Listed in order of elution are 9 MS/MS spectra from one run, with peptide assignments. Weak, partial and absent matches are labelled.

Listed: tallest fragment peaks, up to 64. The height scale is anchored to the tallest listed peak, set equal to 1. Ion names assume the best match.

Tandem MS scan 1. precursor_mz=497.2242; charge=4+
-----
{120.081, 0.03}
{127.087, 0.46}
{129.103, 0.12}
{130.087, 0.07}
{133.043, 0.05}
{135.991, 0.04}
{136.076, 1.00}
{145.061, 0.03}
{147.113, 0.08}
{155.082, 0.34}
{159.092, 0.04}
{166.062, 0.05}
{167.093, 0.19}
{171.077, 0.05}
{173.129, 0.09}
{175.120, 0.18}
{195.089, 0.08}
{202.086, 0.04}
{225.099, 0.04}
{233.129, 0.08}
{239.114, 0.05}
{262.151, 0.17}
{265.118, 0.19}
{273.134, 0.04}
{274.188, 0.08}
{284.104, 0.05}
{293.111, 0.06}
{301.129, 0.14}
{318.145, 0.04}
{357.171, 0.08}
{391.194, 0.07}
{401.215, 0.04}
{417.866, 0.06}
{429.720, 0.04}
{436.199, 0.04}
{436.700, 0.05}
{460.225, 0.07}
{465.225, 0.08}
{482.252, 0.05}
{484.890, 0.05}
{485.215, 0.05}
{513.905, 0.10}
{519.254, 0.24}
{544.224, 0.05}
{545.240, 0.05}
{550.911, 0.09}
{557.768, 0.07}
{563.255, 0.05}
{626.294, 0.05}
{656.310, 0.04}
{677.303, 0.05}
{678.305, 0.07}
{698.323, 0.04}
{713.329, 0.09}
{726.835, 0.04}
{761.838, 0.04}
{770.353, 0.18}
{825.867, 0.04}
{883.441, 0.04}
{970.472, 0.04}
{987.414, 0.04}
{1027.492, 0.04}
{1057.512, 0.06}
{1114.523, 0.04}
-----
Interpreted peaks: 175.120: y1 +R, 262.151: y2 +S, 391.194: y3 +E, 519.254: y4 +Q, 713.329: y5 +H(cam), 357.171: y5++, 770.353: y6 +G, 883.441: y7 +L, 1027.492: y9 +SG, 1114.523: y10 +S, 557.768: y10++, 626.294: y11++ +H, 417.866: y11+++, 698.323: y13++ +SG, 726.835: y14++ +G, 484.890: y14+++, 513.905: y15+++ +S, 155.082: b2 +GP, 318.145: b3 +Y, 761.838: y15-NH3++, 825.867: y16-H2O++, 127.087: a2, 145.061: SG internal, 167.093: GH-CO internal, 195.089: GH internal, 225.099: HS internal, 265.118: YE-CO internal, 293.111: YE internal, 136.076: Y immonium
Possible identities:
* GPYESGSGHSSGLGH(cam)QESR, probability 30%
* GPYESGSGH(cam)SSGLGHQESR, probability 20%
Same sequence; the site is what is uncertain.

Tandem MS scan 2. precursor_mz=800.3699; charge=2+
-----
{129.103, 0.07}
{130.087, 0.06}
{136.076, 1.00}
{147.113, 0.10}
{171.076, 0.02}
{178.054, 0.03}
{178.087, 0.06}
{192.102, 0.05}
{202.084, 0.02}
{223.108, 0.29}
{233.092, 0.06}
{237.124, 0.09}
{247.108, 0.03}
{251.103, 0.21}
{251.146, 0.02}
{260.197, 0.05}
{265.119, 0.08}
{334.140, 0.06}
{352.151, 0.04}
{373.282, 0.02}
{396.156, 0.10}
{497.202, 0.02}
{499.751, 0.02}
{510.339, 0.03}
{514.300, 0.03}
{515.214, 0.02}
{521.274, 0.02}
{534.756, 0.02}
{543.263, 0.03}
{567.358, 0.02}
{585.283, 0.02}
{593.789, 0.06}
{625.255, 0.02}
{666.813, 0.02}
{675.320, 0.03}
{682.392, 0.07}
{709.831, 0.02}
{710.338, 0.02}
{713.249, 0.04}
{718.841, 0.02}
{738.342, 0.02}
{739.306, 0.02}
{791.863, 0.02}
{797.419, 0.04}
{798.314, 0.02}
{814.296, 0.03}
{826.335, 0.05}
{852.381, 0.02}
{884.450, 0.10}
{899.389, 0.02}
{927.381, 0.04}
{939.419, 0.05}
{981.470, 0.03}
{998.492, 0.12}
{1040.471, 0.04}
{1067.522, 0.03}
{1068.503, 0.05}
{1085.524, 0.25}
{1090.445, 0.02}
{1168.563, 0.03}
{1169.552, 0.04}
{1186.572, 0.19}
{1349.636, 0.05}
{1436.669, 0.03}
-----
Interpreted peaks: 147.113: y1 +K, 260.197: y2 +L, 373.282: y3 +L, 567.358: y4 +H(cam), 682.392: y5 +D, 797.419: y6 +D, 884.450: y7 +S, 998.492: y8 +N, 499.751: y8++, 1085.524: y9 +S, 543.263: y9++, 1186.572: y10 +T, 593.789: y10++, 1349.636: y11 +Y, 675.320: y11++, 1436.669: y12 +S, 718.841: y12++, 251.103: b2 +YS, 515.214: b4 +YT, 129.103: y1-H2O, 130.087: y1-NH3, 981.470: y8-NH3, 1067.522: y9-H2O, 1068.503: y9-NH3, 534.756: y9-NH3++, 1168.563: y10-H2O, 1169.552: y10-NH3, 666.813: y11-NH3++, 709.831: y12-H2O++, 233.092: b2-H2O, 396.156: b3-H2O, 497.202: b4-H2O, 223.108: a2, 791.863: precursor-NH3++, 202.084: SN internal, 237.124: YT-CO internal, 247.108: YT-H2O internal, 265.119: YT internal, 334.140: SYT-H2O internal, 352.151: SYT internal, 136.076: Y immonium, 710.338: y12-H2O++ iso1
Possible identities:
* YSYTSNSDDH(cam)LLK, probability 40%
* YSYTSNSDD(cam)HLLK, probability 35%
Same sequence; the site is what is uncertain.

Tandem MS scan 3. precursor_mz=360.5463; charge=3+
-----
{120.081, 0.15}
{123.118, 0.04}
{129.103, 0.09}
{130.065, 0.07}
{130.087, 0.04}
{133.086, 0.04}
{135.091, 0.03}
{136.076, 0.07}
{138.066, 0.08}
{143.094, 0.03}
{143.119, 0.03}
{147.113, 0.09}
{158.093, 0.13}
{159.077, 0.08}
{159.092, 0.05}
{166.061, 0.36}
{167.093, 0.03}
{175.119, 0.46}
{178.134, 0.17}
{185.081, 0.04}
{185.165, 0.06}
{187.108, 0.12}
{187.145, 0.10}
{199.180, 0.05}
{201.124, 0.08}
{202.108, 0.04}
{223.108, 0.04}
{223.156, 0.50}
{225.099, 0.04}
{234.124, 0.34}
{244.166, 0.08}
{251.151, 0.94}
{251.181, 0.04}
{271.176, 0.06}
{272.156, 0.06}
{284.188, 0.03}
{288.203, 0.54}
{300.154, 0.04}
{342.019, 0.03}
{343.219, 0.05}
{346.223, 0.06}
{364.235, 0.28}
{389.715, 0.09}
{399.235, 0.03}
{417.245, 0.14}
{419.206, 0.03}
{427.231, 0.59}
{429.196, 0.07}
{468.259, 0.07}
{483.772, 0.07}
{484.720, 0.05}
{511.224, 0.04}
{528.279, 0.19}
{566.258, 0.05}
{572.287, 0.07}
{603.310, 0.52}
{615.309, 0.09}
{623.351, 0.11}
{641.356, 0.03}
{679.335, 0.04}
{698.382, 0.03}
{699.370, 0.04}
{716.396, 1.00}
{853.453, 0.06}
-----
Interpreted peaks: 175.119: y1 +R, 288.203: y2 +L, 417.245: y3 +E, 603.310: y4 +E(cam), 716.396: y5 +I, 853.453: y6 +H, 427.231: y6++, 483.772: y7++ +L, 364.235: b3 +LLH, 158.093: y1-NH3, 271.176: y2-NH3, 399.235: y3-H2O, 698.382: y5-H2O, 699.370: y5-NH3, 346.223: b3-H2O, 199.180: a2, 223.156: LH-CO internal, 251.151: LH internal, 300.154: IE(cam) internal, 429.196: IE(cam)E internal, 566.258: HIE(cam)E internal
Possible identities:
* LLHIE(cam)ELR, probability 75%

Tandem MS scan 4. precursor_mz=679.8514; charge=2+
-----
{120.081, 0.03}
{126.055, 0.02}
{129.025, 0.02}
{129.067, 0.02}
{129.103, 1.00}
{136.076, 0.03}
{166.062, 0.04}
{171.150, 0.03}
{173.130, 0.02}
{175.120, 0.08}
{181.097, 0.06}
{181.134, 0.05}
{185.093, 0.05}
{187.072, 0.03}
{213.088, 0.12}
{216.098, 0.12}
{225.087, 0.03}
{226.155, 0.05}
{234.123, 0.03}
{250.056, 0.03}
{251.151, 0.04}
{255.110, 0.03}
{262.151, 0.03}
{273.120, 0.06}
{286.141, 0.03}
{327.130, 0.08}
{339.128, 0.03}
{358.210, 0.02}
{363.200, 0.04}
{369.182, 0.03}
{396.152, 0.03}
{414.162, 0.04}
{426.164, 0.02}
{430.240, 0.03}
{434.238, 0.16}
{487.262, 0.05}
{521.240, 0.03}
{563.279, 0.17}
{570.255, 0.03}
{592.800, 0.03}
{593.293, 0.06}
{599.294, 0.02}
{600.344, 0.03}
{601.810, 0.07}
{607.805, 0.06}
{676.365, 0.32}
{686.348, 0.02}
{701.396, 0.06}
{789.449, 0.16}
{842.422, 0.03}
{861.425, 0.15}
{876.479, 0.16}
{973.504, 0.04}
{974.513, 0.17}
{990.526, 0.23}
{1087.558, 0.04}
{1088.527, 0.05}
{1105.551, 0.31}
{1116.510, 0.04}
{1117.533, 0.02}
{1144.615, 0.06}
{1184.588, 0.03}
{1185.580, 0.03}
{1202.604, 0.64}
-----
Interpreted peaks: 175.120: y1 +R, 262.151: y2 +S, 363.200: y3 +T, 434.238: y4 +A, 563.279: y5 +E, 676.365: y6 +L, 789.449: y7 +L, 876.479: y8 +S, 990.526: y9 +N, 1105.551: y10 +D, 1202.604: y11 +P, 601.810: y11++, 369.182: b3 +(cam)-VPD, 570.255: b5 +NS, 1184.588: b11, 973.504: y9-NH3, 1088.527: y10-NH3, 1185.580: y11-NH3, 592.800: y11-H2O++, 593.293: y11-NH3++, 129.103: a1, 226.155: a2, 185.093: PD-CO internal, 213.088: PD internal, 327.130: PDN internal, 414.162: PDNS internal
Possible identities:
* (cam)-VPDNSLLEATSR, probability 85%
Elemental formula: C56H95N17O22
Error: +3.3 ppm
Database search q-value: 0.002

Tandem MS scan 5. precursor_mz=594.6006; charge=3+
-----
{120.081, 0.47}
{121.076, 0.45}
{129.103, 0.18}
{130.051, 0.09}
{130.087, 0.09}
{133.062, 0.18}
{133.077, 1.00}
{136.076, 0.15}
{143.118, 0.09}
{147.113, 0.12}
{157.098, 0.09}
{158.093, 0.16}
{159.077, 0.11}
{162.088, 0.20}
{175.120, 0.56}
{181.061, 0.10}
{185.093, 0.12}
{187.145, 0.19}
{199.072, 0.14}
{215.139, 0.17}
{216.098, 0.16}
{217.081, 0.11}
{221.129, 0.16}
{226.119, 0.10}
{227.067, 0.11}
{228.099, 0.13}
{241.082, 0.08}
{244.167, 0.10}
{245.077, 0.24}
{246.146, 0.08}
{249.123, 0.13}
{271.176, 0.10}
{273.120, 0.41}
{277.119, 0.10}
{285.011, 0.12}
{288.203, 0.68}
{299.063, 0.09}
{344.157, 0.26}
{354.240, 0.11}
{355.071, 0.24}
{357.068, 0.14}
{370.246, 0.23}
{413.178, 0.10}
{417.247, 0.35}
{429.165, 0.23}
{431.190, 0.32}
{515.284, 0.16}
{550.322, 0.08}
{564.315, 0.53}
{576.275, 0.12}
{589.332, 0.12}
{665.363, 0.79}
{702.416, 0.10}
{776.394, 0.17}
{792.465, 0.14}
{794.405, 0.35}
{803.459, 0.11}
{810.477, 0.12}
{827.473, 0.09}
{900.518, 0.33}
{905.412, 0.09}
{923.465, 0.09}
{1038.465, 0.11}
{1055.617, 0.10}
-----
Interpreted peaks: 175.120: y1 +R, 288.203: y2 +L, 417.247: y3 +E, 564.315: y4 +F, 665.363: y5 +T, 794.405: y6 +E, 273.120: b2 +(cam)-SQ, 344.157: b3 +A, 431.190: b4 +S, 158.093: y1-NH3, 271.176: y2-NH3, 776.394: y6-H2O, 413.178: b4-H2O, 157.098: SP-CO internal, 159.077: AS internal, 185.093: SP internal, 199.072: SE-H2O internal, 217.081: SE internal, 221.129: TF-CO internal, 227.067: ED-H2O internal, 245.077: ED internal, 249.123: TF internal, 277.119: FE internal, 429.165: PSED internal, 120.081: F immonium
Possible identities:
* (cam)-SQASPSEDEETFELR, probability 70%

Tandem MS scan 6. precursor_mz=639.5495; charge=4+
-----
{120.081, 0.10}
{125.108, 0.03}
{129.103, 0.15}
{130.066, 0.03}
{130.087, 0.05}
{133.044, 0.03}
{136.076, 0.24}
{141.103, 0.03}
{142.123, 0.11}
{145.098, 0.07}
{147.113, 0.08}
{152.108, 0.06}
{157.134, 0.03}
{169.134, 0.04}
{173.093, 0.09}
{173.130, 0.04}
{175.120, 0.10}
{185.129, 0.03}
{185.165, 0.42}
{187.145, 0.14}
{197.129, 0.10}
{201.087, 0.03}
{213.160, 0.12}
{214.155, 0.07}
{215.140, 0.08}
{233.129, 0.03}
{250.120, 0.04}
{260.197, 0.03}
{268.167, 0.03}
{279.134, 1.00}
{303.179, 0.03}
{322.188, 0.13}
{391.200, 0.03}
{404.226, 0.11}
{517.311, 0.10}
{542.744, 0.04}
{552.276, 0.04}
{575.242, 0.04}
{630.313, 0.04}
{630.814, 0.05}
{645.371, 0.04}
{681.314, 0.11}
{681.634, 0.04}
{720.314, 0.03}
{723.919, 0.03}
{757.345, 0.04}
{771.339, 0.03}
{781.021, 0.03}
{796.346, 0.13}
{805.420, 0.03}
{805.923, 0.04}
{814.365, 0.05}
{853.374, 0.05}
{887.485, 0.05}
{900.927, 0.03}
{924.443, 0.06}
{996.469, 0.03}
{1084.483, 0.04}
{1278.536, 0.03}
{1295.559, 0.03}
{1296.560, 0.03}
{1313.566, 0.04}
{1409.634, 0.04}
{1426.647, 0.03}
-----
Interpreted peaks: none made
Possible identities: unidentified

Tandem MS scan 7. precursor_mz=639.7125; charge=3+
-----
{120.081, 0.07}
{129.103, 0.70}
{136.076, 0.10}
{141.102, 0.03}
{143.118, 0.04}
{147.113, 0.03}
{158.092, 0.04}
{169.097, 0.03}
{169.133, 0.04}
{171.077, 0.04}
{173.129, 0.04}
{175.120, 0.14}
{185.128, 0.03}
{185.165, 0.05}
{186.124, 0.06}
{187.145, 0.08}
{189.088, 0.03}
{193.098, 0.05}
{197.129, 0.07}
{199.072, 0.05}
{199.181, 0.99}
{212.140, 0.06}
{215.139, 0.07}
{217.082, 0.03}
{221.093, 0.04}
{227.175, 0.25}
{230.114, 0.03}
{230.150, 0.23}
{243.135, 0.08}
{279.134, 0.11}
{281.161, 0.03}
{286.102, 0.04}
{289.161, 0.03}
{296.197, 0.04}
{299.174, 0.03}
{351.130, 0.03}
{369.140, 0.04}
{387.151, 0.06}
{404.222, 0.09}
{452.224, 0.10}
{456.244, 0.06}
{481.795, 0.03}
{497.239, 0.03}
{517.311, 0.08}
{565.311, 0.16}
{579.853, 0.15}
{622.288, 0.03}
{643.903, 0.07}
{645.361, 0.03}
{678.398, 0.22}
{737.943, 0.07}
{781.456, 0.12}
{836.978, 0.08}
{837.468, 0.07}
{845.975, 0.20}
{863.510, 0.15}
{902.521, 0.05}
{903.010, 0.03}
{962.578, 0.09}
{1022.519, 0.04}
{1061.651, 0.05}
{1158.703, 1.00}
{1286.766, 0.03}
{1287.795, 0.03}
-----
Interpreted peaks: 175.120: y1 +R, 289.161: y2 +N, 452.224: y3 +Y, 565.311: y4 +L, 678.398: y5 +L, 863.510: y6 +K(cam), 962.578: y7 +V, 481.795: y7++, 1061.651: y8 +V, 1158.703: y9 +P, 579.853: y9++, 643.903: y10++ +K, 737.943: y12++ +ST, 781.456: y13++ +S, 845.975: y14++ +E, 902.521: y15++ +I, 227.175: b2 +LI, 158.092: y1-NH3, 836.978: y14-H2O++, 837.468: y14-NH3++, 199.181: a2, 169.133: PV-CO internal, 171.077: ST-H2O internal, 189.088: ST internal, 197.129: PV internal, 199.072: ES-H2O internal, 212.140: TK-H2O internal, 215.139: IE-CO internal, 217.082: ES internal, 230.150: TK internal, 243.135: IE internal, 296.197: PVV internal, 136.076: Y immonium
Possible identities:
* LIESSTKPVVK(cam)LLYNR, probability 75%

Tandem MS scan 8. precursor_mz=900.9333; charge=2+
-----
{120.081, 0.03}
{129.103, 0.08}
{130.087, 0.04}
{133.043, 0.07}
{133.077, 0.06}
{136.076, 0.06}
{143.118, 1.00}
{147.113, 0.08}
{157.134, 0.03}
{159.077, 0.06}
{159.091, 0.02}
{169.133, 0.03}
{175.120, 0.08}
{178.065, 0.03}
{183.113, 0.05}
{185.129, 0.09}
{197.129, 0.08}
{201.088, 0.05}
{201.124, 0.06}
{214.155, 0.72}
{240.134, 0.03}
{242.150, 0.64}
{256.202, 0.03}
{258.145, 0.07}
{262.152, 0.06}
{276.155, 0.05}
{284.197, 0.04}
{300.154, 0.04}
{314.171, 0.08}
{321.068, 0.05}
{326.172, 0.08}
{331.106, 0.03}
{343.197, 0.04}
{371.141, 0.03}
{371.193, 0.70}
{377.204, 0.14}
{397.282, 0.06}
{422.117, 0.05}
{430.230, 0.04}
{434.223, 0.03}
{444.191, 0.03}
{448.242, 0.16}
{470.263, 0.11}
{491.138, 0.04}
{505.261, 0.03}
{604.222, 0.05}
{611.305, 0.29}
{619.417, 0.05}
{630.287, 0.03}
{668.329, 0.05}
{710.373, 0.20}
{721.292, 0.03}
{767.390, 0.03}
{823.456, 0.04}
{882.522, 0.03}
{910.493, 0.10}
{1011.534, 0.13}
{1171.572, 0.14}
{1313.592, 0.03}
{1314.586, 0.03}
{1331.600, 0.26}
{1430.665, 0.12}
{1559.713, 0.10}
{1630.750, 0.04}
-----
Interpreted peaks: 147.113: y1 +K, 276.155: y2 +E, 377.204: y3 +T, 448.242: y4 +A, 611.305: y5 +Y, 710.373: y6 +V, 823.456: y7 +I, 910.493: y8 +S, 1011.534: y9 +T, 1171.572: y10 +C(cam), 1331.600: y11 +C(cam), 1430.665: y12 +V, 1559.713: y13 +E, 1630.750: y14 +A, 242.150: b2 +(cam)-IA, 371.193: b3 +E, 470.263: b4 +V, 630.287: b5 +C(cam), 129.103: y1-H2O, 130.087: y1-NH3, 258.145: y2-H2O, 430.230: y4-H2O, 1313.592: y11-H2O, 1314.586: y11-NH3, 143.118: a1, 214.155: a2, 343.197: a3, 183.113: SI-H2O internal, 201.088: AE internal, 201.124: SI internal, 300.154: AEV internal, 321.068: C(cam)C(cam) internal, 422.117: C(cam)C(cam)T internal, 133.043: C(cam) immonium, 136.076: Y immonium
Possible identities:
* (cam)-IAEVC(cam)C(cam)TSIVYATEK, probability 45%
* (cam)-LAEVC(cam)C(cam)TSIVYATEK, probability 45%
Leucine and isoleucine cannot be told apart here.

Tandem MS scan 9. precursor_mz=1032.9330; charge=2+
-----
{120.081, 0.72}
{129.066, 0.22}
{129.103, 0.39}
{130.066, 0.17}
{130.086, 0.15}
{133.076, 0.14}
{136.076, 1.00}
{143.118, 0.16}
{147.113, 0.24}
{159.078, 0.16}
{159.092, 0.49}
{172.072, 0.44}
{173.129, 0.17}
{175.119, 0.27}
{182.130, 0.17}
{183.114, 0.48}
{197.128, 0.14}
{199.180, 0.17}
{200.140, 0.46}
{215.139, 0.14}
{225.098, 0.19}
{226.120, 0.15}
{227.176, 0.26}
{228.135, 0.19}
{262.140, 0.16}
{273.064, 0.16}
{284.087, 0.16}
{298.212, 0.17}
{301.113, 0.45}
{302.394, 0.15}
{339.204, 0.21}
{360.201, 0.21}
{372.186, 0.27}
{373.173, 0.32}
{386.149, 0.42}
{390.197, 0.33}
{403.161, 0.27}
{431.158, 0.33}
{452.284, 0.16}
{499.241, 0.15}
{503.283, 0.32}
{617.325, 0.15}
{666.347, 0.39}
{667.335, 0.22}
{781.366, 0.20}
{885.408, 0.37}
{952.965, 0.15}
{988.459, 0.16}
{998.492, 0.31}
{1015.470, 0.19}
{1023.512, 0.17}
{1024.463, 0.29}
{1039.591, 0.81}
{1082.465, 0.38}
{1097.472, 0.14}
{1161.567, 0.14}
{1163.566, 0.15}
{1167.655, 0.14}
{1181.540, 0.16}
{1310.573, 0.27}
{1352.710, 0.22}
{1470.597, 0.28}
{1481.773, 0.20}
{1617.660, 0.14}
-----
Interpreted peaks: 147.113: y1 +K, 262.140: y2 +D, 390.197: y3 +Q, 503.283: y4 +I, 666.347: y5 +Y, 781.366: y6 +D, 1082.465: y8 +D(cam)E, 1181.540: y9 +V, 1310.573: y10 +E, 1470.597: y11 +C(cam), 1617.660: y12 +F, 172.072: b2 +GN, 301.113: b3 +E, 129.103: y1-H2O, 130.086: y1-NH3, 372.186: y3-H2O, 373.173: y3-NH3, 284.087: b3-NH3, 431.158: b4-NH3, 120.081: F immonium, 136.076: Y immonium
Possible identities:
* GNEFFC(cam)EVD(cam)EDYIQDK, probability 45%
* GNEFFC(cam)EVDE(cam)DYIQDK, probability 25%
Same sequence; the site is what is uncertain.

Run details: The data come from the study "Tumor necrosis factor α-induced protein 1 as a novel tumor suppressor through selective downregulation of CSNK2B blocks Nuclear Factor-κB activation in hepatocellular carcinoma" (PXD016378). Derived from Homo sapiens. The study examines TNFAIP1 as a tumor suppressor in hepatocellular carcinoma acting through CSNK2B and NF-κB. Interaction partners of Myc-tagged TNFAIP1 were pulled down from MHCC97H cells by anti-Myc co-immunoprecipitation and identified by LC-MS/MS. The sample: strain: MHCC97H; material: cells; genotype: overexpression of Myc-tagged TNFAIP1; treatment: anti-Myc co-immunoprecipitation; extract: anti-Myc pull-down, in-gel tryptic digest. The sample was digested using trypsin. These are HCD spectra acquired on Q Exactive HF-X.